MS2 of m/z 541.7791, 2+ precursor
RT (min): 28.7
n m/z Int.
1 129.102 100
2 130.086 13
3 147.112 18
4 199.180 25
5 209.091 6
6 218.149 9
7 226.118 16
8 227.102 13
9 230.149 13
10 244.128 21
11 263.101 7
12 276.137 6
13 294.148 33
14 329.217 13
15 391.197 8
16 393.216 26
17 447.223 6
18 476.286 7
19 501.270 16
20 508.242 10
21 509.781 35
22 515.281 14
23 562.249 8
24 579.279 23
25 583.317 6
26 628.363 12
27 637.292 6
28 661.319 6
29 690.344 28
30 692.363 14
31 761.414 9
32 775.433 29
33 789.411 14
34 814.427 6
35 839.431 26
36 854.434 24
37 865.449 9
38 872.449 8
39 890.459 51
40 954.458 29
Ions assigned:
147.112  y1
294.148  y2
393.216  y3
508.242  y4
579.279  y5
692.363  y6
839.431  y7
954.458  y8
244.128  b2
391.197  b3
690.344  b6
789.411  b7
129.102  y1-H2O
130.086  y1-NH3
230.149  y2-CH4SO
276.137  y2-H2O
329.217  y3-CH4SO
515.281  y5-CH4SO
562.249  y5-NH3
628.363  y6-CH4SO
775.433  y7-CH4SO
890.459  y8-CH4SO
226.118  b2-H2O
227.102  b2-NH3
872.449  b8-CH4SO
761.414  a7
509.781  precursor-CH4SO++
263.101  internal-DF
447.223  internal-DFLA
Ranked matches:
  KDFLADVM[Oxidation]K - very high, 99%
Mods: oxidation on M8 | Elemental formula: C48H79N11O15S | Precursor error: -3.8 ppm | Bond coverage: 8 of 8 | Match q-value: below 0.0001 | Protein match: Porin (Fjoh_1779, A5FJ03) | Position in protein: 154-162 | Organism: Flavobacterium johnsoniae | Observed mass: 1081.544 Da | Order not shown by the fragments: none

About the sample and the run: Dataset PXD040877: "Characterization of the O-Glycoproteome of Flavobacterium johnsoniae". The analysed material came from Flavobacterium johnsoniae UW101. Enzyme used for proteolysis: trypsin. These spectra were measured on Orbitrap Fusion Lumos.